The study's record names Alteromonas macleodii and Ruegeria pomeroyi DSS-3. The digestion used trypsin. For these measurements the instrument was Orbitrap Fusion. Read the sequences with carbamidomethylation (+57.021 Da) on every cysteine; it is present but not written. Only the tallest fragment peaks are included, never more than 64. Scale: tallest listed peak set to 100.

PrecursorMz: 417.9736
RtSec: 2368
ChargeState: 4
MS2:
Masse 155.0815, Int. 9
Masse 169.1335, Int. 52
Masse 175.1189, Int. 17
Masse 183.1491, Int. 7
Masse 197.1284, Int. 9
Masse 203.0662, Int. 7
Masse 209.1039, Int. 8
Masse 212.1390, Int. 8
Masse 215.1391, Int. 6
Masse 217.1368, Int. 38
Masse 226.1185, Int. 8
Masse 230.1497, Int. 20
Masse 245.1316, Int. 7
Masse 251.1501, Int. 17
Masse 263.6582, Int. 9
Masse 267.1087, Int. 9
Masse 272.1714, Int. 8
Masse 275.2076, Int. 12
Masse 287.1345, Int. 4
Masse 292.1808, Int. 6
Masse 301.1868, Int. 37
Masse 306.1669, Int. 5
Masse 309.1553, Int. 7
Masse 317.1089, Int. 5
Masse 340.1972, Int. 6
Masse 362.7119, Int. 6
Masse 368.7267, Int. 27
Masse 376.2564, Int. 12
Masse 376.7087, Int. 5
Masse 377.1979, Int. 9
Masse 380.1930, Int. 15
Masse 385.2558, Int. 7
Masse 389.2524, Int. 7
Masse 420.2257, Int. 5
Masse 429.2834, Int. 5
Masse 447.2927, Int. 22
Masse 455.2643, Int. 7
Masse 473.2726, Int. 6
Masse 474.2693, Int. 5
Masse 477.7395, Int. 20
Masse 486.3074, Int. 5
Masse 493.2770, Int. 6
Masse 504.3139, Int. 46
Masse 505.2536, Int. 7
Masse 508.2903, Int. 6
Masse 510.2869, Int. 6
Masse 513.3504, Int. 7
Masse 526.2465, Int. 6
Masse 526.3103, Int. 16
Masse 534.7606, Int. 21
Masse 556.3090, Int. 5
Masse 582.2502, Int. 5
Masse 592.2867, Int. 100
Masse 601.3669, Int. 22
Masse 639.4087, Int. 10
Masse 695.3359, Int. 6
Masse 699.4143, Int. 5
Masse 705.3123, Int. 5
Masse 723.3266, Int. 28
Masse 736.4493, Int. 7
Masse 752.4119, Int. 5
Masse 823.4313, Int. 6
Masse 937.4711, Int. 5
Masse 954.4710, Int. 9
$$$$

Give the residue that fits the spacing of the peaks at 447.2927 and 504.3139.
Here the gap is 57.0212, a match for glycine (G) with its residue mass of 57.0215.

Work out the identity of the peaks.
226.12 -> int PGA; 275.21 -> y2+; 292.18 -> y6-H2O++; 301.19 -> y6++; 317.11 -> int SDN; 376.26 -> y3+; 376.71 -> b6++; 380.19 -> int LHE; 420.23 -> b7++; 429.28 -> y4-H2O+; 447.29 -> y4+; 455.26 -> int PGATK; 477.74 -> b8++; 486.31 -> y5-H2O+; 493.28 -> int LHEL; 504.31 -> y5+; 508.29 -> int KLHE; 510.29 -> b4+; 526.25 -> b9-NH3++; 534.76 -> b9++; 601.37 -> y6+; 752.41 -> b6+; 954.47 -> b8+

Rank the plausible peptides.
MKLHELSDNPGATKK (99%)

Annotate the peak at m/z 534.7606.
The ion b9++ gives the peak at m/z 534.7606; it corresponds to the first 9 residues (MKLHELSDN), charge 2+.

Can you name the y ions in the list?
y2, y3, y4, y5 and y6.

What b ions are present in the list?
b4, b6, b7, b8 and b9.

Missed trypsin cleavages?
Missed sites: 2, after K2 and K14.